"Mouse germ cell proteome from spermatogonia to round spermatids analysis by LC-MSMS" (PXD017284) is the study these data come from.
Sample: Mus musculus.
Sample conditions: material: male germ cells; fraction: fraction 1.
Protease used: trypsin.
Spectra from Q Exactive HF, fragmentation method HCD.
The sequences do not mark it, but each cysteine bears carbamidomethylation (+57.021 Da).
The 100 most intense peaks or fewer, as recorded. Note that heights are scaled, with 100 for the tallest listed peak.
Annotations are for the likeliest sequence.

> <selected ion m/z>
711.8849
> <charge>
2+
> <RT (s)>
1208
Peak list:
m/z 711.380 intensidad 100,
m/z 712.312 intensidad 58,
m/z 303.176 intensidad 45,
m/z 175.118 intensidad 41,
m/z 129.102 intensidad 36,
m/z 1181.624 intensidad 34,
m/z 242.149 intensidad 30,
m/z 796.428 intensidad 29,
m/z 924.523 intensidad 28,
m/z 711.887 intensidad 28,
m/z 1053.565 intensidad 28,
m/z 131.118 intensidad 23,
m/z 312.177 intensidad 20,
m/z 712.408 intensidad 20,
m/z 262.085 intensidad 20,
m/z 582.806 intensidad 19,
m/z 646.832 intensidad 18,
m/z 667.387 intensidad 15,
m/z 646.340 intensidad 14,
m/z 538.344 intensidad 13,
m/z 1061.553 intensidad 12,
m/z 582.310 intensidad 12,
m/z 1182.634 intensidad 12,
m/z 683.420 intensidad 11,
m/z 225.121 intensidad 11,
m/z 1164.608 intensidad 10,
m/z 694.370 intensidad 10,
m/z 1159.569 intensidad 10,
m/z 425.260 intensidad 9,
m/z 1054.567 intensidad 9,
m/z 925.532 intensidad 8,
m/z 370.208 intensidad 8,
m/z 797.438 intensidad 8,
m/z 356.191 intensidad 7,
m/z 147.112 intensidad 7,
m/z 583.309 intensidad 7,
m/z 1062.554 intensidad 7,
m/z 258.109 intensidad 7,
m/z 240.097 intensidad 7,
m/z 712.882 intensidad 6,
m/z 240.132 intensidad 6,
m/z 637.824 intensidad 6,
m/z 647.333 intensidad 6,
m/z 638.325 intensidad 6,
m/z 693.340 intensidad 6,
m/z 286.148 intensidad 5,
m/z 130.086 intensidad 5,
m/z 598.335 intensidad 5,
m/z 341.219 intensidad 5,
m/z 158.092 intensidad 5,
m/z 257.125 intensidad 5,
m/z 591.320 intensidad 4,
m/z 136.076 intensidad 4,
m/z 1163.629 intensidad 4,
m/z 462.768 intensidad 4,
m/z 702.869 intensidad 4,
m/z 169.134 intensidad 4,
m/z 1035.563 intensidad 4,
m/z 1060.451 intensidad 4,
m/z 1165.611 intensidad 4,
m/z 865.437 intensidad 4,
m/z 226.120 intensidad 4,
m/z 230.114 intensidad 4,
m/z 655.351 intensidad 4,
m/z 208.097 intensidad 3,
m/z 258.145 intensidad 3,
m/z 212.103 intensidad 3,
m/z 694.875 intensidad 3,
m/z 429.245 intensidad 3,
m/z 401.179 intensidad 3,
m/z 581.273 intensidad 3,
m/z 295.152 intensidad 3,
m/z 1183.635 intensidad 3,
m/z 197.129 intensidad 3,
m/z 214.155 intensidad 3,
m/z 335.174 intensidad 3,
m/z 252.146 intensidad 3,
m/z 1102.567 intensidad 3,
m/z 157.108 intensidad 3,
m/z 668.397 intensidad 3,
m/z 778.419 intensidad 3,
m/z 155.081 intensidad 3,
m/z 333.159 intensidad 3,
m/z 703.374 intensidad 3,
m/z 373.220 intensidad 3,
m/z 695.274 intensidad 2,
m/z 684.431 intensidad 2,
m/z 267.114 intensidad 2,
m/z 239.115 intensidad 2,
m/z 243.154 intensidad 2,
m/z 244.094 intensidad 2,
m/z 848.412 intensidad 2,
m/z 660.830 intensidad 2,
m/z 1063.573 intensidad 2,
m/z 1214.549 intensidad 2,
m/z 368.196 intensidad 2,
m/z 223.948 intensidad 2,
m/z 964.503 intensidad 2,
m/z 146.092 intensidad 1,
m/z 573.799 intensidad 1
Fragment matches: [(157.11, "y1-H2O"), (158.09, "y1-NH3"), (175.12, "y1"), (214.16, "a2"), (225.12, "b2-NH3"), (230.11, "internal-QE-CO"), (240.10, "internal-QE-H2O"), (240.13, "internal-EK-H2O"), (242.15, "b2"), (243.15, "b2 iso1"), (257.13, "internal-QQ"), (258.11, "internal-QE"), (258.15, "internal-EK"), (295.15, "y2-NH3"), (312.18, "y2"), (370.21, "b3"), (425.26, "y3"), (462.77, "y7^2"), (538.34, "y4"), (582.31, "y9-H2O^2"), (582.81, "y9-NH3^2"), (583.31, "y9-NH3^2 iso1"), (591.32, "y9^2"), (646.34, "y10-H2O^2"), (646.83, "y10-NH3^2"), (647.33, "y10-NH3^2 iso1"), (667.39, "y5"), (711.89, "precursor^2"), (778.42, "y6-H2O"), (796.43, "y6"), (797.44, "y6 iso1"), (924.52, "y7"), (925.53, "y7 iso1"), (1035.56, "y8-H2O"), (1053.57, "y8"), (1054.57, "y8 iso1"), (1181.62, "y9"), (1182.63, "y9 iso1"), (1183.64, "y9 iso2")]
First choice: LQQEKEELIHR 99%
Mods: none
Theoretical neutral mass: 1421.7627 Da
Precursor error: -5.2 ppm
Explained intensity: 47%
Bond coverage: 9 of 10
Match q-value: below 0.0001
Taxon: Mus musculus